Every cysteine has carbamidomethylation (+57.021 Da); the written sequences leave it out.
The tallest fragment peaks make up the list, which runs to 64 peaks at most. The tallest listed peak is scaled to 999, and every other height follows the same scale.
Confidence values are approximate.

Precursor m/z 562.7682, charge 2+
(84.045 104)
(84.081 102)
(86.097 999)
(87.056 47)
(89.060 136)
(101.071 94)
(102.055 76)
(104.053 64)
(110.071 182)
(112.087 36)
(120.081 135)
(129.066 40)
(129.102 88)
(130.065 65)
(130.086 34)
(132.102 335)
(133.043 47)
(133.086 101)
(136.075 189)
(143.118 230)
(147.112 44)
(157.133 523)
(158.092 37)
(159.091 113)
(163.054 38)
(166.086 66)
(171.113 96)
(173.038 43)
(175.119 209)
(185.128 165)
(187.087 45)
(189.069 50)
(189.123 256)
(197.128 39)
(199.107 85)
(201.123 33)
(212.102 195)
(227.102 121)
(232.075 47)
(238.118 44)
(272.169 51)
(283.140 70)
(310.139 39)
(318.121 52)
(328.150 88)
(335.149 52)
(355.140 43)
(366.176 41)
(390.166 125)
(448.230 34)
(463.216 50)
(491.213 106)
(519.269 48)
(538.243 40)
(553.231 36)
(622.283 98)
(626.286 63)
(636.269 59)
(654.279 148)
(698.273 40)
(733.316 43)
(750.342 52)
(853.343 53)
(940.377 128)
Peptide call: TPEYYPNAGL
Assignment confidence: high, 99%
Modified residues: none; Monoisotopic mass: 1123.5186 Da; Protein match: Apolipoprotein(a) (LPA, P08519); Protein's organism: Homo sapiens; Peptide ends: one end was not made by the enzyme; Order taken from the database: T1-P2, P6-A8
Assigned peaks:
- 84.045: Imm-E-H2O
- 86.097: Imm-L/I
- 87.056: Imm-N
- 102.055: Imm-E
- 132.102: y1
- 136.075: Imm-Y
- 171.113: a2
- 189.123: y2
- 199.107: b2
- 283.140: int. PNA
- 310.139: b3-H2O
- 328.150: b3
- 390.166: int. PEY
- 463.216: a4
- 491.213: b4
- 553.231: int. PEYY
- 636.269: b5-H2O
- 654.279: b5
- 733.316: b6-H2O

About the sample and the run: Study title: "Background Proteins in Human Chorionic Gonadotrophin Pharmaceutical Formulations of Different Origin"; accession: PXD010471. Taxon: Homo sapiens. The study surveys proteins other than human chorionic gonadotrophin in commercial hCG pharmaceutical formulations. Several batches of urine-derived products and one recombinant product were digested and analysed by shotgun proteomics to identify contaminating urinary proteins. The proteins had been digested by trypsin. Peptides were fragmented with HCD and the spectra were recorded on Q Exactive.